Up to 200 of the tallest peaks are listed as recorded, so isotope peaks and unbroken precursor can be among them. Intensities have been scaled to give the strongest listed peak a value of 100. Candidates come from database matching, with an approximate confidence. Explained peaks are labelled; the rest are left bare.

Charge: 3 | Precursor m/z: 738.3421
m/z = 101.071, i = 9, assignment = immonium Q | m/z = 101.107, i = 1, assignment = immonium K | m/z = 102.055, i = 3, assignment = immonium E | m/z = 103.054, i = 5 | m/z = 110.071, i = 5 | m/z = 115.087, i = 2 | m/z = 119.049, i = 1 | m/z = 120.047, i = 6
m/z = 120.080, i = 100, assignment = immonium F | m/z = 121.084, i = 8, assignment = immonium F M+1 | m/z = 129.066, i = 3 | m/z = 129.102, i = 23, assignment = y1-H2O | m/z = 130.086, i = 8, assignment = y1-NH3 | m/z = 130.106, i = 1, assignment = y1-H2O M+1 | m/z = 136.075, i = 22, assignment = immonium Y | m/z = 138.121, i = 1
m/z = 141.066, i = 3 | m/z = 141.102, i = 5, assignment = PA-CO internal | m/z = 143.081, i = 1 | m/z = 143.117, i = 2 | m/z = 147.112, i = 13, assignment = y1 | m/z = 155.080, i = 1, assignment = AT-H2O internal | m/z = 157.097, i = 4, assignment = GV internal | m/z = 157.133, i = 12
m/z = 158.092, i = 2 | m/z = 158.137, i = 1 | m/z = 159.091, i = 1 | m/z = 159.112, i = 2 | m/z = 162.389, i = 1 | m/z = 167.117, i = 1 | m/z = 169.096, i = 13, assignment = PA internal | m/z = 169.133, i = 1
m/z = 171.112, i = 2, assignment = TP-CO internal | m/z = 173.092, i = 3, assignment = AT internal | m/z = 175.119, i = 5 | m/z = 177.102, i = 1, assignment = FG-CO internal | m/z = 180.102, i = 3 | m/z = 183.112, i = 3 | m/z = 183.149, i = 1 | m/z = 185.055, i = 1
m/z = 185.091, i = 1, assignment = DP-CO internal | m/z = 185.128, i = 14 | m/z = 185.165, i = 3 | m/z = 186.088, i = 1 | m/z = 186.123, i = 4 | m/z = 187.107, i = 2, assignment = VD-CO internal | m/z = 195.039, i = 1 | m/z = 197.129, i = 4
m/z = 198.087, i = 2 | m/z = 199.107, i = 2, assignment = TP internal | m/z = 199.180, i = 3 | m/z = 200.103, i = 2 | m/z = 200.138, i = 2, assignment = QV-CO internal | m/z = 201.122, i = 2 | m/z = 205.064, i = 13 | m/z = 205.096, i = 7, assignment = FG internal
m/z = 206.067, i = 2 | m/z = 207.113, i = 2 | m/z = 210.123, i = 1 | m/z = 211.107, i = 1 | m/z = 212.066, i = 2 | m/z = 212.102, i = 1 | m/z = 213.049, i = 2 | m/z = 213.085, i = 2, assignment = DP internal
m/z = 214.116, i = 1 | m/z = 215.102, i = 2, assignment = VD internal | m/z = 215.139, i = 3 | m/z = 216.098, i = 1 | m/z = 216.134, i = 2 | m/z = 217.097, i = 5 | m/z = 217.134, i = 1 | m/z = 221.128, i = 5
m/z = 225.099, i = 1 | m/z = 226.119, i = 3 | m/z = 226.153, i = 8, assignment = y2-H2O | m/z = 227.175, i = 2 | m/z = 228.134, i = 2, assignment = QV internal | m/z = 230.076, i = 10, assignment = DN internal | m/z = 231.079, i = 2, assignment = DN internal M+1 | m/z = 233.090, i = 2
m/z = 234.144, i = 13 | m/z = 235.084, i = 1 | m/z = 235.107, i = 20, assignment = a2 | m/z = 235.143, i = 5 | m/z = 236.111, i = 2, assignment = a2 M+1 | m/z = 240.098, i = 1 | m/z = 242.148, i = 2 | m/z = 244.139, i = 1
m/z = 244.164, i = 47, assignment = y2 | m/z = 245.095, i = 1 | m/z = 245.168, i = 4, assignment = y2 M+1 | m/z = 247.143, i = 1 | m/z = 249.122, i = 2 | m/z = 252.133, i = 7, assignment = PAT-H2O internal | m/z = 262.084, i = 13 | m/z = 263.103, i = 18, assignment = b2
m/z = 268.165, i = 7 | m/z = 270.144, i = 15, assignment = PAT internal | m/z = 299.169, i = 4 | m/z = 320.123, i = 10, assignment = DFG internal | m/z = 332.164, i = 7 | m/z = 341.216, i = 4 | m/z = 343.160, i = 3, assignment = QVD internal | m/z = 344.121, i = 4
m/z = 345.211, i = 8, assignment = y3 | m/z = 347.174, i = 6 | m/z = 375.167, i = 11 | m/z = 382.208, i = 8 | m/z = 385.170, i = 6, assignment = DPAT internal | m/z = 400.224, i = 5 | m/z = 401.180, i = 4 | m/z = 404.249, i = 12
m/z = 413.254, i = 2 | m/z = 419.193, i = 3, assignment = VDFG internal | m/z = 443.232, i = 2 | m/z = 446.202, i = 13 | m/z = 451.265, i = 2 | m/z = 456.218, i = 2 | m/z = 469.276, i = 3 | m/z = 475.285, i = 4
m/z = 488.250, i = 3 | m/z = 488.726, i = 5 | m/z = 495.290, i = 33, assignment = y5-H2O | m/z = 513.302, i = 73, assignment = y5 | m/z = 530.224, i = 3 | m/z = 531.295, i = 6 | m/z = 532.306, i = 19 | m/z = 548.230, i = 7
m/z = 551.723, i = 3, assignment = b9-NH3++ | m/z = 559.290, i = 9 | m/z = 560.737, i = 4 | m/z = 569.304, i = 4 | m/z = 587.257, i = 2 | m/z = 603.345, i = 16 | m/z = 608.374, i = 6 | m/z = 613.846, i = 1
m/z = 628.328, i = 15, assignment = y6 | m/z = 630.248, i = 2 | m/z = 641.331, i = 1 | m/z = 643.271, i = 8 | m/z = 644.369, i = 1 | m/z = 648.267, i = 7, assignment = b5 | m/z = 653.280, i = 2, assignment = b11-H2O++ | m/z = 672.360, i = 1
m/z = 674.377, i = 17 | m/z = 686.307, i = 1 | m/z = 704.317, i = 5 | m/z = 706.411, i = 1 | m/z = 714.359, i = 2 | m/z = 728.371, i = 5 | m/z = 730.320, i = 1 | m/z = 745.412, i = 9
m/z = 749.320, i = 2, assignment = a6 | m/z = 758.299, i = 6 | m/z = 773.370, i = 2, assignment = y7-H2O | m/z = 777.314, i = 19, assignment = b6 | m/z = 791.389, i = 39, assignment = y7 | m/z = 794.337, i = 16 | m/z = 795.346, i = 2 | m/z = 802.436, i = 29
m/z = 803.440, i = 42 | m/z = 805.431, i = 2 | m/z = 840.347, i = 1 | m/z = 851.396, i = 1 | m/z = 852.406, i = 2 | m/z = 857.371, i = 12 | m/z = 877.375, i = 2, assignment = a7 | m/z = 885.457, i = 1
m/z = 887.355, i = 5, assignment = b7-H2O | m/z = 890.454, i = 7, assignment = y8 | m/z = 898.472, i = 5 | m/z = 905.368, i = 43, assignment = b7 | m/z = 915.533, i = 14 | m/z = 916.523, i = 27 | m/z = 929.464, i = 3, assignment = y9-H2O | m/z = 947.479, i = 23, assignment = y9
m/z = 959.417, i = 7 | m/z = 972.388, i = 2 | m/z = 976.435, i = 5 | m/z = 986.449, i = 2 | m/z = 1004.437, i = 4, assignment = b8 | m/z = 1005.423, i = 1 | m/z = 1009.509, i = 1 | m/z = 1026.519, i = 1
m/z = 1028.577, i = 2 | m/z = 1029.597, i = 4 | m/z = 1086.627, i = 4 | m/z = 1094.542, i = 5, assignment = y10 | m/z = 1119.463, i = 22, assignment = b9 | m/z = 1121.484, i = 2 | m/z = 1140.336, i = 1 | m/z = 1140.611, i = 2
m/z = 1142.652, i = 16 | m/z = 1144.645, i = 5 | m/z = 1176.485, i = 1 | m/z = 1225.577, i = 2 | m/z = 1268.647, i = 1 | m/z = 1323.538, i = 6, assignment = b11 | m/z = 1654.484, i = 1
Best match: FDNRDEQVDFGVYDPATPK
Match confidence: firm, 99%
Molecular formula: C98H141N25O34
Calculated mass: 2212.0073 Da
Precursor mass error: -1.3 ppm
Explained intensity: 52%
Bond coverage: 14 of 18

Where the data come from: The proteins were cleaved with trypsin. MS used: Q Exactive. Note that fragments of known charge are reported as if singly charged.